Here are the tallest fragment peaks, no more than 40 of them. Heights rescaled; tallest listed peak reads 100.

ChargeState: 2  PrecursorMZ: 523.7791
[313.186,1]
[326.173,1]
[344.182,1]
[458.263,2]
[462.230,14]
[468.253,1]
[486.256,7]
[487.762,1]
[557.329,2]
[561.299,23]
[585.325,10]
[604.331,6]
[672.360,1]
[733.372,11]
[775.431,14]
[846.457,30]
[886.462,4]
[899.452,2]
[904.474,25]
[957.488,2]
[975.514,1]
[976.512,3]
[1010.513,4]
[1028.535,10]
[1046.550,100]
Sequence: AAEK[hydroxyisobutyryl]VSEAR
How sure: strong, 90%
Mods: hydroxyisobutyrylation on K4; Calculated mass: 1045.5404 Da; Mass error: +3.1 ppm; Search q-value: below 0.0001; Observed mass: 1045.544 Da
Marked peaks: 1046.550 = prec; 904.474 = y7; 561.299 = y5; 462.230 = y4; 775.431 = y6; 585.325 = b5; 486.256 = b4; 886.462 = y7-18; 557.329 = a5; 458.263 = a4; 672.360 = b6; 975.514 = y8

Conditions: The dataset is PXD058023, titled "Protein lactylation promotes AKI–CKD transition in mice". Organism: Mus musculus. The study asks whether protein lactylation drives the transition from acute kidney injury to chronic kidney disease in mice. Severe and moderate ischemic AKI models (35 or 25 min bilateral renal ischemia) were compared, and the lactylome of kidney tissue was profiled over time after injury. The protein sample was treated with trypsin for digestion. Analysis was carried out on timsTOF Pro. Fragments with a clear isotope pattern were recalculated as singly charged ions.